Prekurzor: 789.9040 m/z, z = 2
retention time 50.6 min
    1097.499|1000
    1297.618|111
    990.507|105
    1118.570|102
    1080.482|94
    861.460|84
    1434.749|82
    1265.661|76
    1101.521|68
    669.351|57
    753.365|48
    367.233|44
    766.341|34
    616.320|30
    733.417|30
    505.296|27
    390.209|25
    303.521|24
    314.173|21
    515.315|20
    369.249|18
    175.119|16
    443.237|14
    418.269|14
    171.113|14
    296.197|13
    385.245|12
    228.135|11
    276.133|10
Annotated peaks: 418.269 y4 | 505.296 y5 | 861.460 y8 | 990.507 y9 | 1118.570 y10 | 1265.661 y11 | 314.173 b3 | 616.320 y6-NH3 | 1101.521 y10-NH3 | 443.237 b4-H2O
Sequence: IAEFQEEVQSLASK (fairly high)
Chemical formula: C69H111N17O25
Intensity explained: 25%
Protein: Uncharacterized protein (CHLRE_01g032750v5, A8HQP3)
Species: Chlamydomonas reinhardtii
Neutral mass: 1577.793 Da
Residues the ladder does not order: I1-E3, E7-Q9, L11-K14

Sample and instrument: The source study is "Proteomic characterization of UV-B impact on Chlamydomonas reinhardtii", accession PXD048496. Sample origin: Chlamydomonas reinhardtii. The proteins underwent trypsin digestion. For these measurements the instrument was Q Exactive HF.